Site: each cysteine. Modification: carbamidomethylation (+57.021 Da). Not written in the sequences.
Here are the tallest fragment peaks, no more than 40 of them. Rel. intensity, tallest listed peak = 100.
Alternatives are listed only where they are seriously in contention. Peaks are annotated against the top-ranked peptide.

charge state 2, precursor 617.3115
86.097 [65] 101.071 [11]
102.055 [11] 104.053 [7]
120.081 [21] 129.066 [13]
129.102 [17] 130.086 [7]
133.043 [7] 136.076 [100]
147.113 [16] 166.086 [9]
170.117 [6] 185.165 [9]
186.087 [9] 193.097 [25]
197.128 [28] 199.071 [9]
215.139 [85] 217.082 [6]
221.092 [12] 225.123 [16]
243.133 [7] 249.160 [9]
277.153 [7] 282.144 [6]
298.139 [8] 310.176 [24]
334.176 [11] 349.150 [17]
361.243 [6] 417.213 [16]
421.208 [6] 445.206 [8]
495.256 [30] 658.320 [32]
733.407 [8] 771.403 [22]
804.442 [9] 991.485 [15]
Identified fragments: 136.076 immonium Y, 215.139 a2, 86.097 immonium L/I, 658.320 y5, 495.256 y4, 193.097 int(GY-CO), 310.176 y2, 771.403 y6, 349.150 int(YGQ), 129.102 y1-H2O, 147.113 y1, 225.123 b2-H2O, 991.485 y8, 221.092 int(GY), 101.071 immonium Q, 102.055 a1, 334.176 int(IGY), 249.160 int(YL-CO), 186.087 int(GQ), 445.206 b4-H2O, 243.133 b2, 130.086 y1-NH3, 277.153 int(YL), 421.208 y3-NH3, 282.144 b3-H2O
Sequences that fit: {"EIGYLYGQYK": "99%"}
Modifications: none
Molecular formula: C59H84N12O17
Calculated monoisotopic mass: 1232.6077 Da
Error: +0.6 ppm
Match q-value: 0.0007
Measured neutral mass: 1232.608 Da

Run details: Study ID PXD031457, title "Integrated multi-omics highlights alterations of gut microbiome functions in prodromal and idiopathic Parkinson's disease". Sample details: organism: human gut metagenome; material: feces. The proteins underwent trypsin digestion. Instrument used: Q Exactive HF.